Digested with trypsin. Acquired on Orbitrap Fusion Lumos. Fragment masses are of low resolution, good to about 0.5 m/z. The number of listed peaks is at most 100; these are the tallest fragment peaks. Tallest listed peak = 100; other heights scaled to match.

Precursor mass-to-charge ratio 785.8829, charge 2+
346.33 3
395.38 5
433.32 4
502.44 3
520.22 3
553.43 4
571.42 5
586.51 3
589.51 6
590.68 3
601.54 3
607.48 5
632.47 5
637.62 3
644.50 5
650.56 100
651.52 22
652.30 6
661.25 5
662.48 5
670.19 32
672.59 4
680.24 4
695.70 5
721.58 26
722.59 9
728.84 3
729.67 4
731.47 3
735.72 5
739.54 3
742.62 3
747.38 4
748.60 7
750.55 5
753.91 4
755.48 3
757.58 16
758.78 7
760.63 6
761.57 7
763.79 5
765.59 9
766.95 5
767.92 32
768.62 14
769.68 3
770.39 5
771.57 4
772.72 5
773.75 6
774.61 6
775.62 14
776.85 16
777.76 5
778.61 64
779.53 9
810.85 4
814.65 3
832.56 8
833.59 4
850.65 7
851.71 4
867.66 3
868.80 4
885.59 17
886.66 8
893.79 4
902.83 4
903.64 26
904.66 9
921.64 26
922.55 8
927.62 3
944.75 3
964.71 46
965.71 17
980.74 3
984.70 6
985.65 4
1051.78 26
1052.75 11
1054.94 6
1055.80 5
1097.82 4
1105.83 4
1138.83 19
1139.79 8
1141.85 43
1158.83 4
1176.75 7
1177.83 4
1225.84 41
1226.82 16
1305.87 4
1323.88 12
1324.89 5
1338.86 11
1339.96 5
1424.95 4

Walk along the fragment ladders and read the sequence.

The neutral mass is 1569.751 Da for the 2+ precursor at m/z 785.8829.

y series, C-terminal end first, starting from the mass of water plus a proton (19.018):
y? 395.38: +376.36 = a stretch of undetermined residues
y? 553.43: +158.05 = a gap that may be A + S, or G + T (this step gives no order)
y? 650.56: +97.13 = P
y? 721.58: +71.02 = A
y? 778.61: +57.03 = G
y? 964.71: +186.10 = W
y? 1051.78: +87.07 = S
y? 1138.83: +87.05 = S
y? 1225.84: +87.01 = S
y? 1338.86: +113.02 = L/I
From the last y ion up to MH+: 231.90 = a gap that may be C + E, or M + T (this step gives no order)

The b ions, taken from the N-terminus, build up from a proton (1.007):
b? 346.33: +345.32 = a stretch of undetermined residues
b? 433.32: +86.99 = S
b? 607.48: +174.16 = a gap that may be A + C, or S + S (this step gives no order)
b? 850.65: +243.17 = a gap that may be D + K/Q, or E + N, or G + W, or R + S (this step gives no order)
b? 921.64: +70.99 = A
b? 1105.83: +184.19 = a gap that may be A + L/I, or P + S (this step gives no order)
b? 1176.75: +70.92 = A
b? 1323.88: +147.13 = F
b? 1424.95: +101.07 = T
What is left from the last b ion to MH+ less water: 127.80 = K/Q

Between the cleavages of b 1105.83 and y 553.43, by the precursor mass: 87.49 = S

These singly charged ions give only part of the sequence: [gap 231.90]LSSSWGAPSAFT(K/Q). Read L as L or I.

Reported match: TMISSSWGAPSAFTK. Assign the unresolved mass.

The gap of 231.90 is TM, calculated 232.088.
The whole peptide comes to 1569.750 Da, against 1569.751 measured.

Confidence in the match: very strong, 99%
Ion assignments: b3 346.33, y3 395.38, b4 433.32, b5-H2O 502.44, y5 553.43, b6-H2O 589.51, b6 607.48, y6 650.56, y6 M+1 651.52, y13++ 670.19, y7 721.58, y7 M+1 722.59, y8-H2O 760.63, y8-NH3 761.57, a7 765.59, b7-H2O 775.62, prec-H2O++ 776.85, y8 778.61, y8 M+1 779.53, b8-H2O 832.56, b8-H2O M+1 833.59, b8 850.65, b8 M+1 851.71, b9-H2O 903.64, b9-H2O M+1 904.66, b9 921.64, b9 M+1 922.55, y9 964.71, y9 M+1 965.71, y10 1051.78, y10 M+1 1052.75, b11 1105.83, y11 1138.83, y11 M+1 1139.79, b12 1176.75, b12 M+1 1177.83, y12 1225.84, y12 M+1 1226.82, b13-H2O 1305.87, b13 1323.88, b13 M+1 1324.89, y13 1338.86, y13 M+1 1339.96, b14 1424.95